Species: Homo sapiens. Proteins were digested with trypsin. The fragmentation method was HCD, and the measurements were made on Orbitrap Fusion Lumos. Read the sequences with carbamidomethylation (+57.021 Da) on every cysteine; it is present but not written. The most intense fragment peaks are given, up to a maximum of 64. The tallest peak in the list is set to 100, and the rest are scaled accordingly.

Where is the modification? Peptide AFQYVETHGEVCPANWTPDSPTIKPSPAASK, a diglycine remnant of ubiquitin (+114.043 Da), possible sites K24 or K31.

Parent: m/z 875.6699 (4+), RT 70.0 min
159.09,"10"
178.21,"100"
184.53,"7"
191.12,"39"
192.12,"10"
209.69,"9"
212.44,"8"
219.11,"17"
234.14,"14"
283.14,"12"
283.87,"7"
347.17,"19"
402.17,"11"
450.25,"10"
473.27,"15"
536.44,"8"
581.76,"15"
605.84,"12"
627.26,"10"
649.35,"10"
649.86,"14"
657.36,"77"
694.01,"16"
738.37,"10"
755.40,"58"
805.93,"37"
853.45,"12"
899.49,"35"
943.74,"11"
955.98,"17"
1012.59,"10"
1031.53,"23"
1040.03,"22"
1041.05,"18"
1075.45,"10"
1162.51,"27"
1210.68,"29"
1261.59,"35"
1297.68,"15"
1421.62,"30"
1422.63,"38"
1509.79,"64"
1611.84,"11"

Modified at K24: AFQYVETHGEVCPANWTPDSPTIK(+114.04)PSPAASK. The observation of y2+ at 234.14, y5+ at 473.27 and y7+ at 657.36 is consistent with K24 and inconsistent with K31.

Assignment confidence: 0.99
Peak labels: 159.09 (imm W); 191.12 (a2+); 219.11 (b2+); 234.14 (y2+); 283.14 (internal-PAN); 347.17 (b3+); 450.25 (y8++); 473.27 (y5+); 581.76 (b10++); 605.84 (y11++); 649.35 (y12++); 649.86 (y12++ isotope); 657.36 (y7+); 755.40 (y14++); 805.93 (y15++); 899.49 (y8+); 955.98 (y17++); 1012.59 (y9+); 1031.53 (y19-NH3++); 1040.03 (y19++); 1162.51 (b10+); 1210.68 (y11+); 1261.59 (b11+); 1421.62 (b12+); 1422.63 (b12+ isotope); 1509.79 (y14+)